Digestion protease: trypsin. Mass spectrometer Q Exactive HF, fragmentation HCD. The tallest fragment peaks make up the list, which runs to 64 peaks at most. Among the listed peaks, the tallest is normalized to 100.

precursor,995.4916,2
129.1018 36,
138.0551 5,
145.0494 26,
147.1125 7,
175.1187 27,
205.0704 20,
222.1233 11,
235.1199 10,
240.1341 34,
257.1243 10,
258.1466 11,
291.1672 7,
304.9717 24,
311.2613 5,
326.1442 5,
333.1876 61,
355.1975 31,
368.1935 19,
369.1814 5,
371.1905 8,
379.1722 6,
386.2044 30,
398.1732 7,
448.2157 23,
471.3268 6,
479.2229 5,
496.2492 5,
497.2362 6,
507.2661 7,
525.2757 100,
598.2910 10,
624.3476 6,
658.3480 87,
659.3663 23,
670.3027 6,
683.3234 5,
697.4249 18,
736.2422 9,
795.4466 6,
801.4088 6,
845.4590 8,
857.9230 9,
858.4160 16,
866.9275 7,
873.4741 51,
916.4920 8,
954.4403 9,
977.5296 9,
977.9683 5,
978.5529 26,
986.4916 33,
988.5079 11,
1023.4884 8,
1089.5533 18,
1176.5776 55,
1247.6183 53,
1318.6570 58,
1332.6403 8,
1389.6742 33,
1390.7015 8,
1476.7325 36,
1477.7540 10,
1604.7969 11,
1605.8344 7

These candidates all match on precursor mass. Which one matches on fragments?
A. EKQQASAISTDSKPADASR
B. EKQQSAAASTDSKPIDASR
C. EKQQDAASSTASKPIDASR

Answer B: EKQQSAAASTDSKPIDASR.

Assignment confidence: 0.99
Ion assignments: y6 658.3480, y3 333.1876, y13 1318.6570, y11 1176.5776, y12 1247.6183, y8 873.4741, y15 1476.7325, b2-H2O 240.1341, parent-H2O²⁺ 986.4916, y14 1389.6742, b3 386.2044, y1 175.1187, y4 448.2157, b3-H2O 368.1935, y10 1089.5533, y17-NH3²⁺ 858.4160, y16 1604.7969, b2 258.1466, y9 988.5079, int QQ 257.1243, y17-H2O²⁺ 857.9230, b13 1332.6403, y17²⁺ 866.9275, b4-NH3 497.2362, b4-H2O 496.2492, b3-NH3 369.1814